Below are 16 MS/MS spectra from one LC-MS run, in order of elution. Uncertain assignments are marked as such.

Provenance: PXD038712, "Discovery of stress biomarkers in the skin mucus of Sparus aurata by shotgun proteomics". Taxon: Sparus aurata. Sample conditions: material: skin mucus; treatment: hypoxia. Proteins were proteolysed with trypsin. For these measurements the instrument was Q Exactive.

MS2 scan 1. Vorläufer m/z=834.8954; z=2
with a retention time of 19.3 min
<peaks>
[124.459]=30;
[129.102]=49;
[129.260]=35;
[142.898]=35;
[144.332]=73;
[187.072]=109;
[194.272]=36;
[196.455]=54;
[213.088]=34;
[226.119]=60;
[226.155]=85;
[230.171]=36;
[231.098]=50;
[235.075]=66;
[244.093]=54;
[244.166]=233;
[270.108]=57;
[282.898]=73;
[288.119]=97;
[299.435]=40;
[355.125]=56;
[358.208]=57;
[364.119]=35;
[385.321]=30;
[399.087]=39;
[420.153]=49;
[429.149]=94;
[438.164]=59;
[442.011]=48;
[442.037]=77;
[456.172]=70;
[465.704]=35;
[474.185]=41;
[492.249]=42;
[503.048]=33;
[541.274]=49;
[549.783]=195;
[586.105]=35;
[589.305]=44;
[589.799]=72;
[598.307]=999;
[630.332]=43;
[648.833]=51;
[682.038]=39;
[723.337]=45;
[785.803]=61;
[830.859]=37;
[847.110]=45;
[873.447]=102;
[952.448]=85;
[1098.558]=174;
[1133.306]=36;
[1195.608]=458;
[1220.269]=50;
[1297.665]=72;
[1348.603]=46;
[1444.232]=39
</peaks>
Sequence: EGGETPPQSNAQTQPK
Confidence: very likely, 90%
Fragment annotation: {"244.166": "y2 +PK", "873.447": "y8", "1098.558": "y10 +PQ", "549.783": "y10++", "1195.608": "y11 +P", "598.307": "y11++", "648.833": "y12++ +T", "187.072": "b2 +EG", "244.093": "b3 +G", "474.185": "b5 +ET", "129.102": "y1-H2O", "226.155": "y2-H2O", "492.249": "y9-H2O++", "541.274": "y10-NH3++", "589.305": "y11-H2O++", "589.799": "y11-NH3++", "355.125": "b4-H2O", "456.172": "b5-H2O", "213.088": "ET-H2O internal", "226.119": "PQ internal", "231.098": "ET internal", "270.108": "GET-H2O internal", "288.119": "GET internal"}

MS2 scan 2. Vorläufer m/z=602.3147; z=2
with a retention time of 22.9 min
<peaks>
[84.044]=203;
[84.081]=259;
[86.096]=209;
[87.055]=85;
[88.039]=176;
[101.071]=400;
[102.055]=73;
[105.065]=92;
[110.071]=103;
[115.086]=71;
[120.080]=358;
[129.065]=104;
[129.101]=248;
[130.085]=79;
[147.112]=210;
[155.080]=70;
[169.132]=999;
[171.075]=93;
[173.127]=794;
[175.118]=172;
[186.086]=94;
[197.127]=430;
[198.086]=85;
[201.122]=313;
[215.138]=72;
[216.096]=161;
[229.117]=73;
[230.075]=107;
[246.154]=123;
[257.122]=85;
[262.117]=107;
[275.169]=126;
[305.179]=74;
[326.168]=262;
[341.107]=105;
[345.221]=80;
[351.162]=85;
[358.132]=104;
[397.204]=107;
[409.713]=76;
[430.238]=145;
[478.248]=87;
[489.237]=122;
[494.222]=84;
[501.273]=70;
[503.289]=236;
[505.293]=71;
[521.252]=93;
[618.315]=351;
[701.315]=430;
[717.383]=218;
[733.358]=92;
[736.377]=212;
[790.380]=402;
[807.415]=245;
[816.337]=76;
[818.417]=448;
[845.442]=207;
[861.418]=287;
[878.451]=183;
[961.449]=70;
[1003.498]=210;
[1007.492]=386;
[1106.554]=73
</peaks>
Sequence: PVEAAGSSTGSIK
Confidence: very likely, 90%
Fragment annotation: {"147.112": "y1 +K", "505.293": "y5", "736.377": "y8 +GSS", "807.415": "y9 +A", "878.451": "y10 +A", "1007.492": "y11 +E", "1106.554": "y12 +V", "197.127": "b2 +PV", "326.168": "b3 +E", "397.204": "b4 +A", "129.101": "y1-H2O", "130.085": "y1-NH3", "790.380": "y9-NH3", "861.418": "y10-NH3", "169.132": "a2", "198.086": "AGS-H2O internal", "216.096": "AGS internal", "84.044": "immonium E-H2O", "84.081": "immonium K-NH3", "86.096": "immonium L/I", "102.055": "immonium E"}

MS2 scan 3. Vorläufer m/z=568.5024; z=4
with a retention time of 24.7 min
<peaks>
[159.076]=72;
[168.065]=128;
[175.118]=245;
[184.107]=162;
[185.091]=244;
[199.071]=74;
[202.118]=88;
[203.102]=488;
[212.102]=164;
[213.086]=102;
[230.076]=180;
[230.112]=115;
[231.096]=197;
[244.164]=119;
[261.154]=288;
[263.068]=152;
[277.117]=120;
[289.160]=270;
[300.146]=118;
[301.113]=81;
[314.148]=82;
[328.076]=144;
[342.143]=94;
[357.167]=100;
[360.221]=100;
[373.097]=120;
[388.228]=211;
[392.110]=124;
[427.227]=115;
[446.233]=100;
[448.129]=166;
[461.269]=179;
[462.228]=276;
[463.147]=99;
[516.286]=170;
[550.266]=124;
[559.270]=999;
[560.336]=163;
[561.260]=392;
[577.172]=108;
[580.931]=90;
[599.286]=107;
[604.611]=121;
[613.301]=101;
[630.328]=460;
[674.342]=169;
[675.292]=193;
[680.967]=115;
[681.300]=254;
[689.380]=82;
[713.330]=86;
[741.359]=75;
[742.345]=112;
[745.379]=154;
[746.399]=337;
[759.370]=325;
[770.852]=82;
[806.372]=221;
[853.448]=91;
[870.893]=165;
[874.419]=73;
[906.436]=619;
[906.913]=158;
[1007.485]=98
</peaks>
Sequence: TEDNAEAIREGEQDNHGTER
Confidence: very likely, 90%
Fragment annotation: {"175.118": "y1 +R", "462.228": "y4 +GTE", "599.286": "y5 +H", "300.146": "y5++", "713.330": "y6 +N", "357.167": "y6++", "770.852": "y13++", "806.372": "y14++ +A", "870.893": "y15++ +E", "580.931": "y15+++", "604.611": "y16+++ +A", "680.967": "y18+++ +DN", "231.096": "b2 +TE", "213.086": "b2-H2O", "203.102": "a2", "301.113": "DNA internal", "681.300": "y18+++ 13C"}

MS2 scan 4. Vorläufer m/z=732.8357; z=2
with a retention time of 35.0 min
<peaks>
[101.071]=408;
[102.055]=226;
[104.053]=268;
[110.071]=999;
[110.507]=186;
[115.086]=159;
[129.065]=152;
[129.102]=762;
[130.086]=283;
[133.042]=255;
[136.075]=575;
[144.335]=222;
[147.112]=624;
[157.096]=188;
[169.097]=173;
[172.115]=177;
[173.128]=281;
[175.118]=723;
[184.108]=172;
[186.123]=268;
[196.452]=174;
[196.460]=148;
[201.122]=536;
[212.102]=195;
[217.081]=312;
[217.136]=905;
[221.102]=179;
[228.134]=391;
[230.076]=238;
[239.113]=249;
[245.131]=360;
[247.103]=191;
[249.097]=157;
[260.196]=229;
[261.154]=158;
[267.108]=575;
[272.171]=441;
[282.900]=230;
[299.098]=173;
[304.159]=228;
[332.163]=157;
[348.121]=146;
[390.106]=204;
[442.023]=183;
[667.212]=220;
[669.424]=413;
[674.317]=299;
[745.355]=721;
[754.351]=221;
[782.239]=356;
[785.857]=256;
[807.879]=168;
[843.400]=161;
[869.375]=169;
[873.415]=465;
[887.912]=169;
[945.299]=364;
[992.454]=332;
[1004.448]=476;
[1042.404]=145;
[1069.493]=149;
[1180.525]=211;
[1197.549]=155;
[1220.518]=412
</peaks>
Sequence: MLSEMQAENQQR
Confidence: very likely, 95%
Fragment annotation: {"175.118": "y1 +R", "674.317": "y5", "745.355": "y6 +A", "873.415": "y7 +Q", "1004.448": "y8 +M", "1220.518": "y10 +SE", "245.131": "b2 +ML", "332.163": "b3 +S", "217.136": "a2", "348.121": "SEM internal", "101.071": "immonium Q", "102.055": "immonium E", "104.053": "immonium M"}

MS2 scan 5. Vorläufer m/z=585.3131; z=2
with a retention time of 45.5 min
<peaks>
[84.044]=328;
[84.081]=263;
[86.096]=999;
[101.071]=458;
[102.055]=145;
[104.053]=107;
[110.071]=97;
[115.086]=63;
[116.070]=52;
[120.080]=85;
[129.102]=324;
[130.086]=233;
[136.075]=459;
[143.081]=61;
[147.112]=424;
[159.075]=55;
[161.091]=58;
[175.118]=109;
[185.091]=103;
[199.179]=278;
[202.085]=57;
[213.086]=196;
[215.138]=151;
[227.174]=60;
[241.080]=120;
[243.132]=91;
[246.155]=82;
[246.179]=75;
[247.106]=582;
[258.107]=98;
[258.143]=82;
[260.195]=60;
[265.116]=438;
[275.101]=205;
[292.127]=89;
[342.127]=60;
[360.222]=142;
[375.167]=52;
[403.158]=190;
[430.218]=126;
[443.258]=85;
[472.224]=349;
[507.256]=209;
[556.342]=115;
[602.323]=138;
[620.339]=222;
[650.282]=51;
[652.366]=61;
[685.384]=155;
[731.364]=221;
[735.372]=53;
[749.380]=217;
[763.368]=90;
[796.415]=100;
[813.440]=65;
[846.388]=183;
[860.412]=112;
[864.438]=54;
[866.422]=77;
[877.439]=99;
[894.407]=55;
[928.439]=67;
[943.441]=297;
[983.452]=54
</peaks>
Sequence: IIPDEGAVEAR
Confidence: near certain, 99%
Fragment annotation: {"175.118": "y1 +R", "246.155": "y2 +A", "602.323": "y6", "731.364": "y7 +E", "846.388": "y8 +D", "943.441": "y9 +P", "472.224": "y9++", "227.174": "b2 +II", "199.179": "a2", "258.107": "EGA internal", "342.127": "PDE internal", "84.044": "immonium E-H2O", "86.096": "immonium L/I", "102.055": "immonium E"}
Likely interfering peptide: EYQELM[Oxidation]NVK (2+, m/z 585.28): y1 147.112, y2 246.179, y3 360.222, y4 507.256, y5 620.339, y6 749.380, y7 877.439

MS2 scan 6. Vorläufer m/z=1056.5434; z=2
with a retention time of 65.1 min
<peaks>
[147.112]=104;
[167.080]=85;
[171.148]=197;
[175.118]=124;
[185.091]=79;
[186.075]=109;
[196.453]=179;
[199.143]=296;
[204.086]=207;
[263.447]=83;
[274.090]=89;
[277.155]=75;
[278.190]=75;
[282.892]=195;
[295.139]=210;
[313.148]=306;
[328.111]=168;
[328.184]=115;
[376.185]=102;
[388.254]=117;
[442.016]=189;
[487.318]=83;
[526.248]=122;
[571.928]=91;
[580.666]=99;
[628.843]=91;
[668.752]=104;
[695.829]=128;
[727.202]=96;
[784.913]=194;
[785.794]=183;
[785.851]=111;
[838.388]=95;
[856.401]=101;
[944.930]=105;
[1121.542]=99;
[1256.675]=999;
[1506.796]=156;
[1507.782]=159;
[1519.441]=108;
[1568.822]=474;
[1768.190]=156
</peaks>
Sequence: VVESEPSQPSQTGVEAVAAVK
Confidence: very likely, 90%
Fragment annotation: {"147.112": "y1 +K", "388.254": "y4 +AAV", "487.318": "y5 +V", "1256.675": "y13", "628.843": "y13++", "1568.822": "y16 +PSQ", "784.913": "y16++", "199.143": "b2 +VV", "328.184": "b3 +E", "856.401": "b8", "526.248": "b5-H2O", "838.388": "b8-H2O", "171.148": "a2", "167.080": "PS-H2O internal", "185.091": "PS internal", "295.139": "PSQ-H2O internal", "313.148": "PSQ internal"}

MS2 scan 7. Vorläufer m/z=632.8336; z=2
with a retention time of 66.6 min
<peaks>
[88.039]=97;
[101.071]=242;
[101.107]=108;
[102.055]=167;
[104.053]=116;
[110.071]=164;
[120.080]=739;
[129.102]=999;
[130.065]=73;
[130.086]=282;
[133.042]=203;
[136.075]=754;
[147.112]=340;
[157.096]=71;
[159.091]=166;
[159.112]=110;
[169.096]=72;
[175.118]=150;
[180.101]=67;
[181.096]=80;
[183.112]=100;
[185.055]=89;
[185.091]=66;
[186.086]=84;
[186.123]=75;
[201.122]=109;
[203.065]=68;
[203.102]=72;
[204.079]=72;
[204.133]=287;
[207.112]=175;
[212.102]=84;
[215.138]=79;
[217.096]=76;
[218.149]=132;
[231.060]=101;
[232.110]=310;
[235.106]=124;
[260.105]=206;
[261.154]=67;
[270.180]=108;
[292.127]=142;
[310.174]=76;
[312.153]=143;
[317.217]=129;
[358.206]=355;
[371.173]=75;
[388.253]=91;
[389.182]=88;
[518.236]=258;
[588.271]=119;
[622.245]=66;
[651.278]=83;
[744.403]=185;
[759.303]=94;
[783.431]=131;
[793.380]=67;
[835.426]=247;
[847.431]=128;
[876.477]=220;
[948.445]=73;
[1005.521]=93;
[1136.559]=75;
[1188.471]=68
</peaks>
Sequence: KMEPDYLALGK
Confidence: near certain, 99%
Fragment annotation: {"147.112": "y1 +K", "204.133": "y2 +G", "317.217": "y3 +L", "388.253": "y4 +A", "876.477": "y8", "1005.521": "y9 +E", "1136.559": "y10 +M", "389.182": "b3 +KME", "948.445": "b8", "129.102": "y1-H2O", "130.086": "y1-NH3", "186.123": "y2-H2O", "371.173": "b3-H2O", "292.127": "b5-H2O++", "101.107": "a1", "88.039": "immonium D", "102.055": "immonium E", "104.053": "immonium M", "136.075": "immonium Y"}

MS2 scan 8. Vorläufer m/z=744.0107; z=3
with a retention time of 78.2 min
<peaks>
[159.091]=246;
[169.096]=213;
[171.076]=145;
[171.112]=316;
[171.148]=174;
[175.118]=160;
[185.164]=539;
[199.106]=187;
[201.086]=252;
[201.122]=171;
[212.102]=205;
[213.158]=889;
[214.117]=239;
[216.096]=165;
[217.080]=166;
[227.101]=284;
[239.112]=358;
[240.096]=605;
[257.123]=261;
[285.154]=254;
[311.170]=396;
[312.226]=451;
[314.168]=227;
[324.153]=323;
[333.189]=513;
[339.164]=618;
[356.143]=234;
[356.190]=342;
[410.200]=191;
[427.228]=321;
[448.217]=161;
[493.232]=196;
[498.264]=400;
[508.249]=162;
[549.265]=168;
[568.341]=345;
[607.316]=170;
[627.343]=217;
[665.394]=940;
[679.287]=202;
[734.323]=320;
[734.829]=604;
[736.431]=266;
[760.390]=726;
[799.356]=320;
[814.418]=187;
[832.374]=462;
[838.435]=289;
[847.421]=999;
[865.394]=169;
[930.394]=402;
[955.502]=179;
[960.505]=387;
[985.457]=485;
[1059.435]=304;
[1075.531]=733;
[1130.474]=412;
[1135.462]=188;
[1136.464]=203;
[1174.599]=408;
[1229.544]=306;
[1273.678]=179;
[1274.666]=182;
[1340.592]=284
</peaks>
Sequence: VAESNSGSYTC[Carbamidomethyl]LFHNTVTSR
Confidence: toss-up, 60%
Next best: something unlisted (toss-up, 40%)
Fragment annotation: {"175.118": "y1 +R", "814.418": "y7", "865.394": "y15++", "171.112": "b2 +VA"}
Likely interfering peptide: GHVDVVSASSAGPANFAPPPVQK (3+, m/z 744.72): b5 508.249, y5 568.341, b6 607.316, y6 665.394, y7 736.431

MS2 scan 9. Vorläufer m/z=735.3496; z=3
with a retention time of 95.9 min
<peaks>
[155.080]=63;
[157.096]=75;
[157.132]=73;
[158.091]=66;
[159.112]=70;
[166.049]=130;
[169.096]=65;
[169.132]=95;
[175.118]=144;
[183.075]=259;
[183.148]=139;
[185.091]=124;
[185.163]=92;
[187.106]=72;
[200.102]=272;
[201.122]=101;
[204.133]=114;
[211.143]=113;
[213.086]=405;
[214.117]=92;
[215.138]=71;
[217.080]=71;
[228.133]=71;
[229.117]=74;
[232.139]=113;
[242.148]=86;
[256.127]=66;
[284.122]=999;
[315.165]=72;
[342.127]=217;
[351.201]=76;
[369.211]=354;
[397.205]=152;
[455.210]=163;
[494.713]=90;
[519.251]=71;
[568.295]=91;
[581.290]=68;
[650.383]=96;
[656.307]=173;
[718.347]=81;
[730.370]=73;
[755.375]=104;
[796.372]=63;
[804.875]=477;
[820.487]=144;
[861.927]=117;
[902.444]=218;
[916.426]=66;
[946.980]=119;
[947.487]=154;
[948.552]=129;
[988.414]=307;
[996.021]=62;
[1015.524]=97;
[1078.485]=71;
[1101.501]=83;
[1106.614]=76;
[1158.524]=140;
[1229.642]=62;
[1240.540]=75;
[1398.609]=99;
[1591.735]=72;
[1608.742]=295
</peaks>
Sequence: AQPDAIPLGTYTEEHFTEGK
Confidence: very likely, 90%
Fragment annotation: {"204.133": "y2 +GK", "581.290": "y5 +FTE", "718.347": "y6 +H", "1240.540": "y10", "1398.609": "y12 +GT", "1608.742": "y14 +PL", "804.875": "y14++", "200.102": "b2 +AQ", "187.106": "y2-NH3", "315.165": "y3-H2O", "183.075": "b2-NH3", "284.122": "PDA internal", "369.211": "PLGT internal", "397.205": "PDAI internal"}

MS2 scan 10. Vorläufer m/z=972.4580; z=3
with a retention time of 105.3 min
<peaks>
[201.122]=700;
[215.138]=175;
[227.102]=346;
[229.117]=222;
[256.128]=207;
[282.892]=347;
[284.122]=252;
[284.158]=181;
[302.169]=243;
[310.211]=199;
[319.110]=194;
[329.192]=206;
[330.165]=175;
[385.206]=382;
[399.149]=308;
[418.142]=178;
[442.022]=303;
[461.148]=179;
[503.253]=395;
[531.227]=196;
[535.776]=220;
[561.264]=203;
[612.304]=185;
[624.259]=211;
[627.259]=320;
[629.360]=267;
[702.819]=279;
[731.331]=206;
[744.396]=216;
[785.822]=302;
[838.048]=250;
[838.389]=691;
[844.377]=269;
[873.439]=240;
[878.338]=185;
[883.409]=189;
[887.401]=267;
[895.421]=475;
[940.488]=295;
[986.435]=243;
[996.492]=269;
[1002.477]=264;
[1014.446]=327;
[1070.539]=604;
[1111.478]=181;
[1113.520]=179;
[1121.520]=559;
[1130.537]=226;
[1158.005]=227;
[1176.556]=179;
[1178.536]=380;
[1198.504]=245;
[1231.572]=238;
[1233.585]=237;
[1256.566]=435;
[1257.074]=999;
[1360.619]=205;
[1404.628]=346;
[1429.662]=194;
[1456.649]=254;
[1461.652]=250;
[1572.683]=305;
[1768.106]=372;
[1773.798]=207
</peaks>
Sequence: EPQIQSEAISEEDVETQEEQIEQAR
Confidence: very likely, 90%
Fragment annotation: {"503.253": "y4", "744.396": "y6 +QI", "873.439": "y7 +E", "1002.477": "y8 +E", "1130.537": "y9 +Q", "1231.572": "y10 +T", "1360.619": "y11 +E", "227.102": "b2 +EP", "883.409": "b8", "996.492": "b9 +I", "1456.649": "b13", "1113.520": "y9-NH3"}

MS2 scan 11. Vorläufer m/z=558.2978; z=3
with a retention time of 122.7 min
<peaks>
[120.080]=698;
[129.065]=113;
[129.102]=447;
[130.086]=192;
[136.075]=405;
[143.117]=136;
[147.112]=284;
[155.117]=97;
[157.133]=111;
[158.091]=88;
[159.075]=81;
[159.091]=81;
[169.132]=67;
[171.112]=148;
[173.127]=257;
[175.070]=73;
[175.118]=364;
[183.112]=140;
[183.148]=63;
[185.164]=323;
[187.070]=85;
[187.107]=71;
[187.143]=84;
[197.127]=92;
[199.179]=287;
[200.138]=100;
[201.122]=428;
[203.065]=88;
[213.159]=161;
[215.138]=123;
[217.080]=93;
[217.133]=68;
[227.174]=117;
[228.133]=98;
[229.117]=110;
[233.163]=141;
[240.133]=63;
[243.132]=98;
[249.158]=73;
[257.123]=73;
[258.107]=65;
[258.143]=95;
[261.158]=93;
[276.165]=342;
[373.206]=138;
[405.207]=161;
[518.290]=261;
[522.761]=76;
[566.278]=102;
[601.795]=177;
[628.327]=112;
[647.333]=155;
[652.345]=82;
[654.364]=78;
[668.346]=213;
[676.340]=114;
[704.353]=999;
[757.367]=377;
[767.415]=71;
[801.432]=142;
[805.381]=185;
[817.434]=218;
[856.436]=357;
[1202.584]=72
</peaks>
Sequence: KQELEEVLGELETR
Confidence: near certain, 99%
Fragment annotation: {"175.118": "y1 +R", "276.165": "y2 +T", "405.207": "y3 +E", "518.290": "y4 +L", "647.333": "y5 +E", "704.353": "y6 +G", "817.434": "y7 +L", "628.327": "b5", "757.367": "b6 +E", "856.436": "b7 +V", "158.091": "y1-NH3", "240.133": "b2-NH3", "120.080": "b2-H2O++"}

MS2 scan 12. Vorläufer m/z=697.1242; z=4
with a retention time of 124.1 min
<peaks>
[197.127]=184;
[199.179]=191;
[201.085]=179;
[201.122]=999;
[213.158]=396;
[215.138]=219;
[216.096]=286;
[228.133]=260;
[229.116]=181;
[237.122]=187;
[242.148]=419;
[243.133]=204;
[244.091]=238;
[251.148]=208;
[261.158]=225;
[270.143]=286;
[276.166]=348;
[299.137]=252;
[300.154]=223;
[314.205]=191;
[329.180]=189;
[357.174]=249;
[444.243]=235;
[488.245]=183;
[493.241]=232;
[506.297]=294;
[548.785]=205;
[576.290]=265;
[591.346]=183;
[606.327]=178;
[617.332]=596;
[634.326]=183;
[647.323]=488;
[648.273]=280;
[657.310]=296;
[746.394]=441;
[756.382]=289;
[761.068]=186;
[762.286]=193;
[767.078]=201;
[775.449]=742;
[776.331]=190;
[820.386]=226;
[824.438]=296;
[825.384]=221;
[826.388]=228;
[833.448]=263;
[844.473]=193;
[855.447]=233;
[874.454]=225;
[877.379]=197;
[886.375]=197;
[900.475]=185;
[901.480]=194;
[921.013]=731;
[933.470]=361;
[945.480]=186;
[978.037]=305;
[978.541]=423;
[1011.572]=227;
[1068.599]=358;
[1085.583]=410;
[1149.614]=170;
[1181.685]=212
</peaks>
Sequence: LSSSLQSQNPGHPRPVLIQVAQLC[Carbamidomethyl]R
Confidence: very likely, 90%
Fragment annotation: {"576.290": "y4", "647.323": "y5 +A", "746.394": "y6 +V", "874.454": "y7 +Q", "775.449": "y13++", "921.013": "y16++ +PGH", "978.037": "y17++ +N", "1085.583": "y19++ +SQ", "1149.614": "y20++ +Q", "833.448": "y22+++ +SL", "201.122": "b2 +LS", "270.143": "b3-H2O", "357.174": "b4-H2O", "329.180": "SLQ internal", "978.541": "y17++ 13C"}

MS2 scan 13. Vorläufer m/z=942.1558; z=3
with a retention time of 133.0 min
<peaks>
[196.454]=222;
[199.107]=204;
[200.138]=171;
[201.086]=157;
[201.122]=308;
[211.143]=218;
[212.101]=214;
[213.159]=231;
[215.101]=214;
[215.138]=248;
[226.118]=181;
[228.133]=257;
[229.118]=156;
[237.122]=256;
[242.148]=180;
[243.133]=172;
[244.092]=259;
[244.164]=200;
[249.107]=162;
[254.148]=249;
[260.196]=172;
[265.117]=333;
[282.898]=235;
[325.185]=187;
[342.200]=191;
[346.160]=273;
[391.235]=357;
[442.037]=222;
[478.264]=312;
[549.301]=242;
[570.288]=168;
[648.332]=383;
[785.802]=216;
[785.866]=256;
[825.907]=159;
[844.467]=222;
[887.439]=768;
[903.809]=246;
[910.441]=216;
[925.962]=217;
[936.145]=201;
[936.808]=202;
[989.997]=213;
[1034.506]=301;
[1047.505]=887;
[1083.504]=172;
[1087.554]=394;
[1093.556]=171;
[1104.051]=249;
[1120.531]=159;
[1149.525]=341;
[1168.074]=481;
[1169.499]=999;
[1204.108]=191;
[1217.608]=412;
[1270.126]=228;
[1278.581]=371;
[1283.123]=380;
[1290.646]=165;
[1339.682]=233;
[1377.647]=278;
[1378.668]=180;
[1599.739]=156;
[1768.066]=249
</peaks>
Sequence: DVADEVTRPRPVGEETVQDIQVMLK
Confidence: very likely, 90%
Fragment annotation: {"260.196": "y2 +LK", "391.235": "y3 +M", "903.809": "y24+++", "215.101": "b2 +DV", "570.288": "b10++", "825.907": "b15++", "925.962": "b17++ +TV", "989.997": "b18++ +Q", "1047.505": "b19++ +D", "1104.051": "b20++ +I", "1168.074": "b21++ +Q", "1217.608": "b22++ +V", "1283.123": "b23++ +M", "1339.682": "b24++ +L", "936.145": "precursor-H2O+++", "254.148": "PVG internal"}

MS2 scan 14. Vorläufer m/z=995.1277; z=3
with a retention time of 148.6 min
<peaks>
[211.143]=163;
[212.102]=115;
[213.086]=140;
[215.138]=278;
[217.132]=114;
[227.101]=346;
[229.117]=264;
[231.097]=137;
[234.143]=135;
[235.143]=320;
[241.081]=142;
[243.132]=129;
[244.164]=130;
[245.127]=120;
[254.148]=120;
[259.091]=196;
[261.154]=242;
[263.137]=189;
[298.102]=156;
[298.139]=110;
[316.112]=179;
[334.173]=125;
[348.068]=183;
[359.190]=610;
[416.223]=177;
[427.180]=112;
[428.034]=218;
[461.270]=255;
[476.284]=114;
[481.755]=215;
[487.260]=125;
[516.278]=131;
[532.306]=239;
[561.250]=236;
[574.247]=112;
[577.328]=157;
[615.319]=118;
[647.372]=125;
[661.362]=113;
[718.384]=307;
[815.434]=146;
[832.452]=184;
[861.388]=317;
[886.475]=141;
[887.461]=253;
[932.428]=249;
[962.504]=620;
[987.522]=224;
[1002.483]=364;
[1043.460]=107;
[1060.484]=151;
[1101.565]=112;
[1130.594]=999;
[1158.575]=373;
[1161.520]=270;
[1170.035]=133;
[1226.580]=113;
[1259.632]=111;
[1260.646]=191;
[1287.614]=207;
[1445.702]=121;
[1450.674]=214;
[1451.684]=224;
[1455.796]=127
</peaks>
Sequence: ELPEPLMTFGLYDEWTQASNVSDPDK picked at isotope +1
Confidence: very likely, 90%
Fragment annotation: {"359.190": "y3 +PDK", "561.250": "y5 +SD", "861.388": "y8 +SNV", "932.428": "y9 +A", "1060.484": "y10 +Q", "1161.520": "y11 +T", "243.132": "b2 +EL", "1043.460": "y10-NH3", "215.138": "a2"}

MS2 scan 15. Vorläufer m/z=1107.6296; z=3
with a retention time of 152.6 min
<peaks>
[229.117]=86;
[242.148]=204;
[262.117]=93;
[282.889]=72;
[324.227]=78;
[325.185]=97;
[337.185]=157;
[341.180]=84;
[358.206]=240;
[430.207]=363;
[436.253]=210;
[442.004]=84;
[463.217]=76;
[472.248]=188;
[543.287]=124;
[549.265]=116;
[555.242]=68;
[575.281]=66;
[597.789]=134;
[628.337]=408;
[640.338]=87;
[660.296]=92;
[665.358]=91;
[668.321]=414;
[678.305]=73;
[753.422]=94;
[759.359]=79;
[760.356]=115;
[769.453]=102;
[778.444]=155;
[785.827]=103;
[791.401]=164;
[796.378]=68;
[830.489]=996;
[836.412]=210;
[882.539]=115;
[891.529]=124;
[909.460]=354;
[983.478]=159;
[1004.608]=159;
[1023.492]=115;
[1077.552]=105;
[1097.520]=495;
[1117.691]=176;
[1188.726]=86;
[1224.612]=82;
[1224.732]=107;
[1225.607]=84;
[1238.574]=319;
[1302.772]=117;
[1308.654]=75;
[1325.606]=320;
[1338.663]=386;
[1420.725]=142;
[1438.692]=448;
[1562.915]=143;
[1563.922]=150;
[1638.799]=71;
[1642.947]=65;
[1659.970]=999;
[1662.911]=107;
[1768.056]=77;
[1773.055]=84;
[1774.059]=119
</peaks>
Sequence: LQPPSGSELPAFNPILPPAAVTQILLLANPNK
Confidence: near certain, 99%
Fragment annotation: {"358.206": "y3 +PNK", "472.248": "y4 +N", "543.287": "y5 +A", "769.453": "y7 +LL", "882.539": "y8 +L", "1224.732": "y11 +TQI", "1562.915": "y15", "1659.970": "y16 +P", "830.489": "y16++", "1773.055": "y17 +L", "242.148": "b2 +LQ", "436.253": "b4 +PP", "796.378": "b8", "909.460": "b9 +L", "1077.552": "b11 +PA", "1224.612": "b12 +F", "1338.663": "b13 +N", "341.180": "y3-NH3", "1642.947": "y16-NH3", "262.117": "FN internal", "324.227": "PIL internal", "325.185": "NPI internal", "337.185": "PPAA internal", "430.207": "PAFN internal", "555.242": "PPSGSE internal", "640.338": "PAFNPI internal", "1225.607": "b12 13C", "1563.922": "y15 13C", "1774.059": "y17 13C"}

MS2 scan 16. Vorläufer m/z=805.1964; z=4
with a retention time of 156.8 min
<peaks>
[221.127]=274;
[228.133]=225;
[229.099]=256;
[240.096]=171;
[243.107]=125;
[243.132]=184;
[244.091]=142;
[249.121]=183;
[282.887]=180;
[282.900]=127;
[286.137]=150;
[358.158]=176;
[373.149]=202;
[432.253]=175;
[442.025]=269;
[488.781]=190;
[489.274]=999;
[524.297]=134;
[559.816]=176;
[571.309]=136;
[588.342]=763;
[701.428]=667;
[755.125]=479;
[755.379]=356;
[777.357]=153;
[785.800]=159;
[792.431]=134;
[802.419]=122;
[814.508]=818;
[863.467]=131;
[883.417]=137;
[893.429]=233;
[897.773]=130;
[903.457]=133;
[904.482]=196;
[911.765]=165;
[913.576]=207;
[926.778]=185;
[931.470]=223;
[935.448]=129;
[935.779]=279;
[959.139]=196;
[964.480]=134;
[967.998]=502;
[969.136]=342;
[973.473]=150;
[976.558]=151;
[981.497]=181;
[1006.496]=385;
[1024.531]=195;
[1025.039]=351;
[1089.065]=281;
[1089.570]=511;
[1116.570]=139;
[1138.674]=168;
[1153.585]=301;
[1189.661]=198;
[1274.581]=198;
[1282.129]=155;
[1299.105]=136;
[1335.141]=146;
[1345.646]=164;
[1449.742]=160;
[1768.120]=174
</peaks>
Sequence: VPRPVQDALAAAEMKLDEIEQVILVGGSIR
Confidence: near certain, 99%
Fragment annotation: {"432.253": "y4", "489.274": "y5 +G", "588.342": "y6 +V", "701.428": "y7 +L", "814.508": "y8 +I", "913.576": "y9 +V", "792.431": "b7", "863.467": "b8 +A", "976.558": "b9 +L", "488.781": "b9++", "524.297": "b10++ +A", "559.816": "b11++ +A", "1189.661": "b12 +A", "1449.742": "b14 +EM", "967.998": "b18++", "1024.531": "b19++ +I", "1089.065": "b20++ +E", "358.158": "LDE internal", "1025.039": "b19++ 13C", "1089.570": "b20++ 13C"}